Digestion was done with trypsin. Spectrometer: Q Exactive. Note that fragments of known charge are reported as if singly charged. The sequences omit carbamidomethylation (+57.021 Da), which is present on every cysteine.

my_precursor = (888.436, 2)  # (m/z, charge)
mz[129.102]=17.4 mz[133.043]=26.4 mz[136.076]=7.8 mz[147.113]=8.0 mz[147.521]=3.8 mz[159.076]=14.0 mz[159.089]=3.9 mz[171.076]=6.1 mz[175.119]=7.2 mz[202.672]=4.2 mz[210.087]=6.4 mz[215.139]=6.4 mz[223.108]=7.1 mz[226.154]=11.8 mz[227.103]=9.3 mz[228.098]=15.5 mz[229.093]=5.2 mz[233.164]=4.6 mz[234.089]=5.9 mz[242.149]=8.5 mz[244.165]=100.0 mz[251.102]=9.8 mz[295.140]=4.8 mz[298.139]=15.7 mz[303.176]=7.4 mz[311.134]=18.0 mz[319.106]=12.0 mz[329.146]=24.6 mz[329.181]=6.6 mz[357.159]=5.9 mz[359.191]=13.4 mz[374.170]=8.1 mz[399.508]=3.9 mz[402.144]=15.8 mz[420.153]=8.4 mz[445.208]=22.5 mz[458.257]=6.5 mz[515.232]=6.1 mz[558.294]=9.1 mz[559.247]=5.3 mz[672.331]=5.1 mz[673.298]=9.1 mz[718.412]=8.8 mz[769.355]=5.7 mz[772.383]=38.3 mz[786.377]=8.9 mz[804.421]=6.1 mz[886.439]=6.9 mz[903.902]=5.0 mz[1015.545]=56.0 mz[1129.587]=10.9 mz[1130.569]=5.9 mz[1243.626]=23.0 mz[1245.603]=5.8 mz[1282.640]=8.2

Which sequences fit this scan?
TGCTINNPAEFIVDPK (0.99)

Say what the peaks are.
  147.113 y1 +K
  244.165 y2 +P
  359.191 y3 +D
  458.257 y4 +V
  718.412 y6 +FI
  1015.545 y9 +PAE
  1129.587 y10 +N
  1243.626 y11 +N
  159.076 b2 +TG
  319.106 b3 +C
  420.153 b4 +T
  129.102 y1-H2O
  226.154 y2-H2O
  402.144 b4-H2O
  515.232 b5-H2O
  215.139 internal TI
  229.093 internal NN
  298.139 internal PAE
  329.181 internal TIN
  445.208 internal PAEF
  558.294 internal PAEFI
  133.043 imm. C(cam)

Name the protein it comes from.
Filamin B (Flnb, A0A0G2JXT8), residues 658 to 673.

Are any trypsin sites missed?
None present.

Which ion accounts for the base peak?
m/z 244.165 is assigned as y2, that is, the last 2 residues (PK), charge 1+.